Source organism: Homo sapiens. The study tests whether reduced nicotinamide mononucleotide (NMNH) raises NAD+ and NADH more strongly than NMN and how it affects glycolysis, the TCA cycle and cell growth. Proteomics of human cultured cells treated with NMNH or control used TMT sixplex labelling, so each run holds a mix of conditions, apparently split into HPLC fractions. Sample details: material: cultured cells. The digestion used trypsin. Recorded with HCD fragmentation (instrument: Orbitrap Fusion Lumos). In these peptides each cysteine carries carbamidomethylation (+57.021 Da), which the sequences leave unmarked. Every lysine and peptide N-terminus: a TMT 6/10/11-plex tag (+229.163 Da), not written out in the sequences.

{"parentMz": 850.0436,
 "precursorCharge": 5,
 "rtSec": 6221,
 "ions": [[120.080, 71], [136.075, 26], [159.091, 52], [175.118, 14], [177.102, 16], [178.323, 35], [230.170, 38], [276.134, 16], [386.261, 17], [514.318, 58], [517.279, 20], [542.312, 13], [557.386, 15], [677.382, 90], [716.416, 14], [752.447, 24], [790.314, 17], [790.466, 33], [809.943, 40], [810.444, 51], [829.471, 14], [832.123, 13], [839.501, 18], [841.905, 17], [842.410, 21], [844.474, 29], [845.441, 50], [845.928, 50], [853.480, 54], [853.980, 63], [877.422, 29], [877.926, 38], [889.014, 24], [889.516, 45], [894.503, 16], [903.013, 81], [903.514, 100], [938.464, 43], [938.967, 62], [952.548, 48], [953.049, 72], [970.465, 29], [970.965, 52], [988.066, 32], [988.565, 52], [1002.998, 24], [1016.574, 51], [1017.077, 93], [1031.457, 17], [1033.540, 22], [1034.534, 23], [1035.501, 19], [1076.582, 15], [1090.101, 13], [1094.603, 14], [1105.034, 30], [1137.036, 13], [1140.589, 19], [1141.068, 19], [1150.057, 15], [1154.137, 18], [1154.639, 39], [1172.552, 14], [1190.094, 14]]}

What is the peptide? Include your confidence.
GVQYLNEIKDSVVAGFQWATKEGALCEENM(+15.99)R
Assignment confidence: very strong

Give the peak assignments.
175.12 y1, 841.91 y12^2+, 877.42 y13^2+, 970.47 y14^2+, 386.26 b2, 514.32 b3, 677.38 b4, 790.47 b5, 752.45 b9^2+, 853.48 b11^2+, 903.01 b12^2+, 952.55 b13^2+, 988.07 b14^2+, 1016.57 b15^2+, 1090.10 b16^2+, 1154.14 b17^2+, 790.31 y6-64, 1031.46 y9-64, 938.46 y14-64^2+, 844.47 b11-18^2+, 894.50 b12-17^2+, 276.13 int(AGF), 120.08 F immonium, 136.08 Y immonium, 159.09 W immonium, 230.17 intact tag, 842.41 y12^2+ 13C, 853.98 b11^2+ 13C, 877.93 y13^2+ 13C, 903.51 b12^2+ 13C, 938.97 y14-64^2+ 13C, 953.05 b13^2+ 13C, 970.97 y14^2+ 13C, 988.57 b14^2+ 13C, 1017.08 b15^2+ 13C, 1154.64 b17^2+ 13C

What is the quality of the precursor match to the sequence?
Error in ppm: +0.2 (calculated m/z 850.0434).